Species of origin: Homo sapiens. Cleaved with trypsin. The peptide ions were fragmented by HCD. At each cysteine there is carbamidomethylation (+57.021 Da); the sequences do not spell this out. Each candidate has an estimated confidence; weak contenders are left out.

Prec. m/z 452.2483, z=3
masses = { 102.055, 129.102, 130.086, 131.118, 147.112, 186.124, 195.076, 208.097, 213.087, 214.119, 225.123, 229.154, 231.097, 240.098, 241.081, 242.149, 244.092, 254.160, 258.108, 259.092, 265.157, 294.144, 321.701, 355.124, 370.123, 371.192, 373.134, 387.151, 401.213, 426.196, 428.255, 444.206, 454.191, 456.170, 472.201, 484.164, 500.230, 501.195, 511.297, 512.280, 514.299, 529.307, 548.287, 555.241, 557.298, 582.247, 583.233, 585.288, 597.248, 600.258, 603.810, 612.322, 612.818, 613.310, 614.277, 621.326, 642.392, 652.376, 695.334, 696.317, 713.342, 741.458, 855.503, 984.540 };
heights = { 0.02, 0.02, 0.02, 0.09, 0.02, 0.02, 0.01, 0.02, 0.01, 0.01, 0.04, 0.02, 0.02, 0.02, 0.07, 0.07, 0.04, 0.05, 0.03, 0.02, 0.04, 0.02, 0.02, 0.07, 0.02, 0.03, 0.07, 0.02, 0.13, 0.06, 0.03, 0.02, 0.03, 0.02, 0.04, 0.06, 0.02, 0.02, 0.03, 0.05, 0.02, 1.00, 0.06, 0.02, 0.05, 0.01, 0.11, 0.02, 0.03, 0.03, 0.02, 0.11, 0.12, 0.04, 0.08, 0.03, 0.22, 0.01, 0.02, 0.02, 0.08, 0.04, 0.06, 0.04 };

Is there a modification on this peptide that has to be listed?
No reportable modification.

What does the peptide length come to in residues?
Length: 11 residues.

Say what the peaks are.
y1 +K 147.112 | y4 +PRE 529.307 | y4 2+ 265.157 | y5 +I 642.392 | y5 2+ 321.701 | y6 +V 741.458 | y7 +N 855.503 | y7 2+ 428.255 | y8 +E 984.540 | y9 2+ +E 557.298 | y10 2+ +Q 621.326 | b2 +IQ 242.149 | b3 +E 371.192 | b4 +E 500.230 | b5 +N 614.277 | b6 +V 713.342 | y1-H2O 129.102 | y1-NH3 130.086 | y4-H2O 511.297 | y4-NH3 512.280 | y9-H2O 2+ 548.287 | y10-H2O 2+ 612.322 | y10-NH3 2+ 612.818 | b2-NH3 225.123 | b5-NH3 597.248 | b6-H2O 695.334 | b6-NH3 696.317 | int(NV-CO) 186.124 | int(NV) 214.119 | int(EE-CO) 231.097 | int(QE-H2O) 240.098 | int(EE-H2O) 241.081 | int(EN) 244.092 | int(PR) 254.160 | int(QE) 258.108 | int(EE) 259.092 | int(EEN-H2O) 355.124 | int(EEN) 373.134 | int(QEE) 387.151 | int(EENV) 472.201 | int(QEEN) 501.195 | imm(E) 102.055

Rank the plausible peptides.
IQEENVIPREK 0.99

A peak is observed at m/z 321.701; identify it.
You are looking at y5 2+ at m/z 321.701, which corresponds to the last 5 residues (IPREK), charge 2+.